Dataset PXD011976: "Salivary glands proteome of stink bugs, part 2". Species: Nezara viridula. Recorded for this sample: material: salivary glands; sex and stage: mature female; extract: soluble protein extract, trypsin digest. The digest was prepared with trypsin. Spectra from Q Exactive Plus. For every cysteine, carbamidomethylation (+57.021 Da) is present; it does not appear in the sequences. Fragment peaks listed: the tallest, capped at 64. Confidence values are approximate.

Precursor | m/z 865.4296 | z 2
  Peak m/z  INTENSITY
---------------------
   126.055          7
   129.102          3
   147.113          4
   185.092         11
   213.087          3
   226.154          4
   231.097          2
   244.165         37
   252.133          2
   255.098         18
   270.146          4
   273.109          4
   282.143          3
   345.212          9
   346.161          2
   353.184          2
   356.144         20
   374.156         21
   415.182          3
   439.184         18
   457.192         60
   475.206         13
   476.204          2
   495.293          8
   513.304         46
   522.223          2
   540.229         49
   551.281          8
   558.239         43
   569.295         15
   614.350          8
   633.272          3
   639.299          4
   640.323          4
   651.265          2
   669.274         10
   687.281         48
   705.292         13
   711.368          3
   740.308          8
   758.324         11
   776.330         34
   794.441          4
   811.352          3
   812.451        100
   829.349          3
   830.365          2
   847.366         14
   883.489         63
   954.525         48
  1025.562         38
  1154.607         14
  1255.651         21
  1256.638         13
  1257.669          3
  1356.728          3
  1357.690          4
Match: [Acetyl]-TETTTEAAAPTTPATPK
Estimated confidence: very high, 99%
Mods: acetylation on the N-terminus
Elemental formula: C73H120N18O30
Monoisotopic mass: 1728.8418 Da
Precursor error: +1.7 ppm
Share of listed intensity explained: 81%
Bonds covered: 13 of 16
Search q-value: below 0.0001
Observed mass: 1728.845 Da
Fragment matches:
y1-H2O 129.102
y1 147.113
int(ET-H2O) 213.087
y2-H2O 226.154
int(ET) 231.097
y2 244.165
int(APT-H2O) 252.133
b2-H2O 255.098
int(APT) 270.146
b2 273.109
y3 345.212
a3 346.161
b3-H2O 356.144
b3 374.156
b4-H2O 457.192
b4 475.206
y5-H2O 495.293
y5 513.304
b5-H2O 558.239
y12-NH3^2+ 569.295
y6 614.350
b6-H2O 687.281
b6 705.292
b7-H2O 758.324
b7 776.330
y8-H2O 794.441
y8 812.451
b8-H2O 829.349
b8 847.366
y9 883.489
y10 954.525
y11 1025.562
y12 1154.607
y13 1255.651